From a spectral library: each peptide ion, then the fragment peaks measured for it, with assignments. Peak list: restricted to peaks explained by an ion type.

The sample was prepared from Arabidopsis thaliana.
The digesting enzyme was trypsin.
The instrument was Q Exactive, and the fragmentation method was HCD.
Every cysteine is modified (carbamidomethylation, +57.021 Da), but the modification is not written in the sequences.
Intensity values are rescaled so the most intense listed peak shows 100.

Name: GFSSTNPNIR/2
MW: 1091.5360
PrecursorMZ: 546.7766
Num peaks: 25
120.081 49 F immonium
147.076 3 internal SS-CO
157.061 5 internal SS-H2O
175.072 4 internal SS
175.119 17 y1
177.103 100 a2
198.088 3 internal TN-H2O
205.098 30 b2
212.103 6 internal NP
216.098 7 internal TN
235.109 3 internal FS
274.119 8 b3-H2O
288.203 3 y2
292.129 8 b3
325.187 3 internal PNI
361.150 3 b4-H2O
402.247 3 y3
482.274 10 y4-NH3
499.300 84 y4
596.316 5 y5-NH3
613.343 39 y5
714.391 38 y6
801.423 39 y7
870.450 5 y8-H2O
888.456 74 y8
ID confidence: 0.99

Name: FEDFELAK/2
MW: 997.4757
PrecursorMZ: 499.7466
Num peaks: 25
102.055 5 E immonium
120.081 100 F immonium
129.103 7 y1-H2O
130.086 4 y1-NH3
147.113 8 y1
200.140 2 y2-H2O
201.124 10 y2-NH3
215.139 3 internal EL-CO
218.150 10 y2
235.108 8 internal DF-CO
243.134 2 internal EL
245.077 2 internal ED
249.124 31 a2
263.103 8 internal DF
277.119 14 b2
331.235 9 y3
374.135 4 b3-H2O
390.202 3 internal FEL
392.146 21 b3
460.278 4 y4
505.231 5 internal DFEL
521.188 4 internal EDFE
607.349 8 y5
722.374 21 y6
851.417 11 y7
ID confidence: 0.99